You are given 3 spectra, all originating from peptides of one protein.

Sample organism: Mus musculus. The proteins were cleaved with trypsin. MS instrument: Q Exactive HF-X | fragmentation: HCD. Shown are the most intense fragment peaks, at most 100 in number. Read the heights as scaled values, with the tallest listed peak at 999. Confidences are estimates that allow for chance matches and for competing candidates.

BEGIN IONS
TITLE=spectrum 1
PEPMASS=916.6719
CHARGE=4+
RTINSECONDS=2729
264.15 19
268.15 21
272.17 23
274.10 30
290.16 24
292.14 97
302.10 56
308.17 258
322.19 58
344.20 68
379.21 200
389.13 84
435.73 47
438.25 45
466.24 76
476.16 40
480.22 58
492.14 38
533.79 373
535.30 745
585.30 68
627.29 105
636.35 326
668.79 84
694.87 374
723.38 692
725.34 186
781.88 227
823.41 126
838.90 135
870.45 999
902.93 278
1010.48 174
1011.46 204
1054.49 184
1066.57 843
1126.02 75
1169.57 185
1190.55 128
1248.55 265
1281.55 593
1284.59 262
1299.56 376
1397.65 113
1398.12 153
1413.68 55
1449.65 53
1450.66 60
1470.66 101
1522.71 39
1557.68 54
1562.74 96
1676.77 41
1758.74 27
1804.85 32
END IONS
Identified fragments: 870.45 is y8+; 1066.57 is y10+; 535.30 is y5+; 723.38 is y7+; 1299.56 is b26++; 533.79 is y10++; 636.35 is y6+; 902.93 is b17++; 1284.59 is y12+; 308.17 is b3+; 781.88 is b15++; 1011.46 is b10+; 379.21 is b4+; 725.34 is b14++; 1169.57 is y11+; 1010.48 is b20++; 838.90 is b16++; 1190.55 is b24++; 1470.66 is y14+; 292.14 is PGH internal; 1562.74 is b15+; 668.79 is b13++; 389.13 is SGED internal; 466.24 is b5+; 1126.02 is b23++; 585.30 is y11++; 344.20 is PVF internal; 1450.66 is b14+ iso1; 302.10 is GED internal; 1557.68 is y15+; 1449.65 is b14+; 435.73 is y8++; 438.25 is y4+; 1804.85 is b17+; 274.10 is SGE internal; 290.16 is b3-H2O+; 268.15 is y5++
Candidate: LGHASTNQSDTSHLLNQTGGSSGEDCPVFSTPGHPK, probability 99%

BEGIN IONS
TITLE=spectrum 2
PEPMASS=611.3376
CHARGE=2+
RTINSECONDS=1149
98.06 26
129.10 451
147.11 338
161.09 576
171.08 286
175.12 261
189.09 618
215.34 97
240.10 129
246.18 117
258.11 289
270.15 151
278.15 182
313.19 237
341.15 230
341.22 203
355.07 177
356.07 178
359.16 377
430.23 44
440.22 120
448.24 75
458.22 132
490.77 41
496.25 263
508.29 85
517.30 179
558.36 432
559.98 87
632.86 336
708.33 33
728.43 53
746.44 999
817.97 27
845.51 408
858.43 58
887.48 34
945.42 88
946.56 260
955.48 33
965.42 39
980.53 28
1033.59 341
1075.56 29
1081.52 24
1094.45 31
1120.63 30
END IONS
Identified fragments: 746.44 is y7+; 189.09 is b2+; 161.09 is a2+; 129.10 is y1-H2O+; 558.36 is y5+; 845.51 is y8+; 359.16 is b4-H2O+; 1033.59 is y10+; 147.11 is y1+; 258.11 is b3-H2O+; 171.08 is b2-H2O+; 946.56 is y9+; 313.19 is PSK internal; 517.30 is y10++; 458.22 is b5-H2O+; 246.18 is y2+; 508.29 is y10-H2O++; 728.43 is y7-H2O+; 1120.63 is y11+; 1075.56 is b11+
Candidate: TSSTVSTPSKVK, probability 99%

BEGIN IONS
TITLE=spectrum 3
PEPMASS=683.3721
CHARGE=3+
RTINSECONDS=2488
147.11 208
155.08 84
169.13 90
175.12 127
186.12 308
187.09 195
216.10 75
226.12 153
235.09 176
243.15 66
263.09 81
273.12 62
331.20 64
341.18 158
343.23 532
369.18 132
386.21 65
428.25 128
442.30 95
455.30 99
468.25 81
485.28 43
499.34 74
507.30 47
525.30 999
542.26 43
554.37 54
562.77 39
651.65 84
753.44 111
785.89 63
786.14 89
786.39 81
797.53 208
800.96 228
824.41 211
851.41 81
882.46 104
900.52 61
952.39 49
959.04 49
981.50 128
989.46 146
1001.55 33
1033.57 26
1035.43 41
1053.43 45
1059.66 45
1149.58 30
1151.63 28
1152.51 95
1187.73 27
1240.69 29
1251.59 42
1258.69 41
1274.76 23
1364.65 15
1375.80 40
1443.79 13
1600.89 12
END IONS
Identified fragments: 343.23 is y3+; 800.96 is y15++; 147.11 is y1+; 797.53 is y7+; 235.09 is a2+; 989.46 is b10+; 455.30 is VLNK internal; 1152.51 is b11+; 442.30 is y4+; 263.09 is b2+; 216.10 is SGA internal; 959.04 is y18++; 1059.66 is y9+; 542.26 is PQTSGA internal; 1251.59 is b12+; 1375.80 is y13+; 1187.73 is y11+; 1274.76 is y12+; 1364.65 is b13+; 1600.89 is y15+
Candidate: MMGKPQTSGAYVLNKVPVK, probability 99%

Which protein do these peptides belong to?
RNA-binding protein 27 (Rbm27, Q5SFM8).

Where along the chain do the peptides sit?
MMGKPQTSGAYVLNKVPVK (731-749), LGHASTNQSDTSHLLNQTGGSSGEDCPVFSTPGHPK (752-787), TSSTVSTPSKVK (883-894).

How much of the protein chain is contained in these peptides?
6% (67 of 1060 residues).